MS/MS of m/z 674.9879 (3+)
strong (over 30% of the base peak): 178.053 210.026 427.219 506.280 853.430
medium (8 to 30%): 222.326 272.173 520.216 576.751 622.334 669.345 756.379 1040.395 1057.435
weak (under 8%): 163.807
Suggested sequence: QEFSHAGEGGGLPSYPHPR
Reliability: highly likely, 90%
Modified residues: none
Monoisotopic mass: 2021.9344 Da
Explained intensity: 65%
Cleavages seen: 6 of 18
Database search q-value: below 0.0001
Protein: Pyruvate dehydrogenase E1 component (aceE, A0A9R0NTZ8)
Taxon: Amycolatopsis mediterranei
Neutral mass: 2021.942 Da
Fragment annotation: y2 at 272.173 | y4 at 506.280 | y5 at 669.345 | y6 at 756.379 | y7 at 853.430 | y7²⁺ at 427.219 | b11 at 1057.435 | b11-NH3 at 1040.395 | b11-H2O²⁺ at 520.216 | b12-H2O²⁺ at 576.751

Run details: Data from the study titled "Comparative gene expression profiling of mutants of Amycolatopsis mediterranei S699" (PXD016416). Source species: Amycolatopsis mediterranei S699. Digest: trypsin. Data acquired on Q Exactive.